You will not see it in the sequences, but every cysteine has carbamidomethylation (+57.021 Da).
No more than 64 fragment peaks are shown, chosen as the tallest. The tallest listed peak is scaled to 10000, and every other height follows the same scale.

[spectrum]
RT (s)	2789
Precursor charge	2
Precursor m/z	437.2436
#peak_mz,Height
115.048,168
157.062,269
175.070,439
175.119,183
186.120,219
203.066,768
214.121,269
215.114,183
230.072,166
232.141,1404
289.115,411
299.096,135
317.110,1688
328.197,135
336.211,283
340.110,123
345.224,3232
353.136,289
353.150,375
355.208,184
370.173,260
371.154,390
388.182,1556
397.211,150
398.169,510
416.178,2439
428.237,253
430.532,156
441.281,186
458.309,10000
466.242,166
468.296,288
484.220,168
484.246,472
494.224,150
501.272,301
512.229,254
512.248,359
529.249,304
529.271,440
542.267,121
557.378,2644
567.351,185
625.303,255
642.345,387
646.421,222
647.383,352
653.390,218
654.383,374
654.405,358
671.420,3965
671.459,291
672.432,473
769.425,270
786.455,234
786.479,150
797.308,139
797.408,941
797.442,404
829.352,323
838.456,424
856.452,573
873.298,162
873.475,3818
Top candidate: SDNVLLGR - 99%
Mods: none; Molecular formula: C36H64N12O13; Precursor error: +1.2 ppm; Share of listed intensity explained: 75%; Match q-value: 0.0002; Organism: Fasciola hepatica; Residues the ladder does not order: none
Assigned peaks:
  458.309 y4
  671.420 y6
  873.475 precursor
  345.224 y3
  557.378 y5
  416.178 b4
  317.110 b3
  388.182 a4
  232.141 y2
  203.066 b2
  398.169 b4-H2O
  175.070 a2
  289.115 a3
  642.345 b6
  336.211 y6^2
  769.425 y7-NH3
  428.237 precursor-H2O^2
  786.455 y7
  441.281 y4-NH3
  175.119 y1
  215.114 y2-NH3
  328.197 y3-NH3
  299.096 b3-H2O

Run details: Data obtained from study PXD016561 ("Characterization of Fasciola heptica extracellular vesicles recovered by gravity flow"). Derived from Fasciola hepatica. Digestion: trypsin.